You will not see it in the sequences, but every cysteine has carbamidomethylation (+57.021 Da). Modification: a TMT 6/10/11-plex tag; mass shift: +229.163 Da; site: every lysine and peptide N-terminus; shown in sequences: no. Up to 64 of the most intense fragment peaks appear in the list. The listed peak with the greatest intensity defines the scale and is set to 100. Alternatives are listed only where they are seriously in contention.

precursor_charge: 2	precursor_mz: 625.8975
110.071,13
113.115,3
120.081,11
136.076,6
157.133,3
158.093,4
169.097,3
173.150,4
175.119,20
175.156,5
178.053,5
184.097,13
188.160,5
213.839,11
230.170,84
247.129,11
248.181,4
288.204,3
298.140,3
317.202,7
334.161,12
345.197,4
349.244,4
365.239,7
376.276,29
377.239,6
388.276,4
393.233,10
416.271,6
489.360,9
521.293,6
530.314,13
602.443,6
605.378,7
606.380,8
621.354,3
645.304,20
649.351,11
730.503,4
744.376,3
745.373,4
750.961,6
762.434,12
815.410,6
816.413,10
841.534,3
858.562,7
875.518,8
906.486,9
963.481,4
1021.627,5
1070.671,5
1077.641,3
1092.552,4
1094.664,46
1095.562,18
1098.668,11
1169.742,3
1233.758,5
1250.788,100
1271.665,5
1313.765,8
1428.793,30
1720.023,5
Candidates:
1. FGSQLIK (fairly confident, 95%)
Modifications: only the fixed ones
Theoretical neutral mass: 1249.7800 Da
Explained intensity: 42%
Backbone bonds with an ion: 5 of 6
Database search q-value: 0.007
Protein match: Beta-alanine-activating enzyme (AASDH, Q4L235)
Residues: 296-302
Protein's organism: Homo sapiens
Precursor neutral mass: 1249.780 Da
Annotation:
110.071,13 (none)
113.115,3 (none)
120.081,11 (imm F)
136.076,6 (none)
157.133,3 (none)
158.093,4 (none)
169.097,3 (none)
173.150,4 (none)
175.119,20 (none)
175.156,5 (none)
178.053,5 (none)
184.097,13 (none)
188.160,5 (none)
213.839,11 (none)
230.170,84 (intact tag)
247.129,11 (none)
248.181,4 (none)
288.204,3 (none)
298.140,3 (none)
317.202,7 (none)
334.161,12 (none)
345.197,4 (none)
349.244,4 (a1)
365.239,7 (none)
376.276,29 (y1)
377.239,6 (b1)
388.276,4 (none)
393.233,10 (none)
416.271,6 (none)
489.360,9 (y2)
521.293,6 (b3)
530.314,13 (none)
602.443,6 (y3)
605.378,7 (none)
606.380,8 (none)
621.354,3 (a4)
645.304,20 (none)
649.351,11 (b4)
730.503,4 (y4)
744.376,3 (none)
745.373,4 (none)
750.961,6 (none)
762.434,12 (b5)
815.410,6 (none)
816.413,10 (none)
841.534,3 (none)
858.562,7 (none)
875.518,8 (b6)
906.486,9 (none)
963.481,4 (none)
1021.627,5 (none)
1070.671,5 (none)
1077.641,3 (none)
1092.552,4 (none)
1094.664,46 (none)
1095.562,18 (none)
1098.668,11 (none)
1169.742,3 (none)
1233.758,5 (none)
1250.788,100 (parent)
1271.665,5 (none)
1313.765,8 (none)
1428.793,30 (none)
1720.023,5 (none)

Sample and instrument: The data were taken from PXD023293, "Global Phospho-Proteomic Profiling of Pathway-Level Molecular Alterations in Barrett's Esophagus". The sample was taken from Homo sapiens. Sample conditions: material: esophageal biopsy; multiplexed: Barrett's esophagus, paired adjacent normal and non-Barrett's control biopsies. The proteins were cleaved with trypsin. Recorded on Q Exactive HF-X. Peaks come from MaxQuant's processed lists, in which most multiply charged fragments are given as 1+.